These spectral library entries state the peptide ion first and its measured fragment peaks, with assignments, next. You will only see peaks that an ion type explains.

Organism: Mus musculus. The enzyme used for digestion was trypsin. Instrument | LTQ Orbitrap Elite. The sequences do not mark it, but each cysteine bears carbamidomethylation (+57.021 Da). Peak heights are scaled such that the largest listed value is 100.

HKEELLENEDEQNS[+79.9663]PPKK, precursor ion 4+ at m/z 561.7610
110.072 / 17% "immonium H",
129.103 / 21% "y1-H2O",
147.113 / 20% "y1",
226.083 / 16% "internal EN-H2O",
226.155 / 16% "internal PK",
235.161 / 27% "y4 2+",
244.093 / 18% "internal EN",
266.161 / 14% "b2",
319.169 / 23% "b5 2+",
323.208 / 16% "internal PPK",
372.261 / 21% "y3",
375.711 / 28% "b6 2+",
440.232 / 17% "b7 2+",
469.314 / 100% "y4",
524.247 / 21% "b4",
537.267 / 17% "parent-H3PO4 4+",
538.336 / 15% "y5-H3PO4",
557.508 / 20% "parent-NH3 4+",
557.755 / 25% "parent-NH3 4+ 13C",
619.289 / 30% "b10 2+",
634.301 / 19% "y11-H3PO4 2+",
637.332 / 49% "b5",
652.379 / 36% "y6-H3PO4",
683.289 / 19% "y11 2+",
738.804 / 14% "y12-H2O 2+",
739.305 / 19% "y12-H2O 2+ 13C",
747.809 / 14% "y12 2+",
748.310 / 16% "y12 2+ 13C",
750.356 / 15% "y6",
750.415 / 25% "b6"
Confidence in the match: 99%

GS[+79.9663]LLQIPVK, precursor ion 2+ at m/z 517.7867
127.050 / 3% "b2-H3PO4",
129.103 / 7% "y1-H2O",
130.087 / 9% "y1-NH3",
147.113 / 24% "y1",
169.134 / 10% "internal PV-CO",
197.129 / 8% "internal PV",
240.134 / 49% "b3-H3PO4",
242.150 / 10% "internal LQ",
246.182 / 6% "y2",
310.213 / 3% "internal IPV",
325.224 / 20% "y3-H2O",
343.234 / 80% "y3",
349.234 / 3% "y6 2+",
353.219 / 14% "b4-H3PO4",
355.234 / 4% "internal LLQ",
456.318 / 24% "y4",
468.798 / 100% "parent-H3PO4 2+",
481.278 / 14% "b5-H3PO4",
567.350 / 10% "y5-NH3",
584.377 / 37% "y5",
594.362 / 21% "b6-H3PO4",
697.461 / 62% "y6",
790.482 / 3% "b8-H3PO4",
810.546 / 4% "y7"
Confidence in the match: 99%